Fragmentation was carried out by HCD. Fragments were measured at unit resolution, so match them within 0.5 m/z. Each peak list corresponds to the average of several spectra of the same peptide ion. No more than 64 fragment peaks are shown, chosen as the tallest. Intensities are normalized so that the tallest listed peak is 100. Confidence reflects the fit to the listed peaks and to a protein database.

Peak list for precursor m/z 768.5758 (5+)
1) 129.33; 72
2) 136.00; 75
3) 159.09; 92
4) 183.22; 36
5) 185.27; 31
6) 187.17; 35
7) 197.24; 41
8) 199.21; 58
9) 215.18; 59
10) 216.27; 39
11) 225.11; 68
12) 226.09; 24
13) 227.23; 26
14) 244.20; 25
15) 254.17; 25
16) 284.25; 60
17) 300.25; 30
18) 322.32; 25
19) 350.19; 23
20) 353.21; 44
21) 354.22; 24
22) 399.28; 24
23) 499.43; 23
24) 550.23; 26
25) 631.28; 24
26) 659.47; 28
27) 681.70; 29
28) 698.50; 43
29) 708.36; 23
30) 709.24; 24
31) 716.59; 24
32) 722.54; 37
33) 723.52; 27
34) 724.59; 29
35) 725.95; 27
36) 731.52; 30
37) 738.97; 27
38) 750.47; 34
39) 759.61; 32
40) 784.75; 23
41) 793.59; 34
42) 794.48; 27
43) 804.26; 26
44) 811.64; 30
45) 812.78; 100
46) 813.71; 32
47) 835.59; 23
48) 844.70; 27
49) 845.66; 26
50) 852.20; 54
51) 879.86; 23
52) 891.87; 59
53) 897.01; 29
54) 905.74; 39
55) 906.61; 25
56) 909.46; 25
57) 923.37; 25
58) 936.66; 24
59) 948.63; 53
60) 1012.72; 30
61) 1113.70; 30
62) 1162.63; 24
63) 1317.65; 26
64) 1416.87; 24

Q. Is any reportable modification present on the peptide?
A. No modification to report.

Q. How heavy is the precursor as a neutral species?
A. 3837.843 Da, obtained as 5 × (m/z − 1.00728).

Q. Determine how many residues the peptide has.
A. Residues: 33.

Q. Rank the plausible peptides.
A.
1. LLDGEEHDFGFGVTNALDVWYVDANLHLWLDHK, high, 99%

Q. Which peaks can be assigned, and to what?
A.
y13++: 812.78
imm(W): 159.09
imm(Y): 136.00
y1-H2O: 129.33
y2: 284.25
a2: 199.21
b16++: 852.20
y7: 948.63
y5: 698.50
y14++: 905.74
b14++: 759.61
y6: 811.64
b10: 1113.70
y16++: 1012.72
y11++: 681.70
b12++: 659.47
b2: 227.23
b12: 1317.65
b8: 909.46
b13: 1416.87
b13++: 709.24
y3 or b4: 399.28

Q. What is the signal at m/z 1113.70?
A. Peak at m/z 1113.70, assigned b10: the first 10 residues (LLDGEEHDFG), charge 1+.

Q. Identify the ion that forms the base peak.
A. That peak, m/z 812.78, is y13++: the last 13 residues (YVDANLHLWLDHK), charge 2+.

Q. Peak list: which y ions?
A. y2, y5, y6, y7, y11, y13, y14 and y16.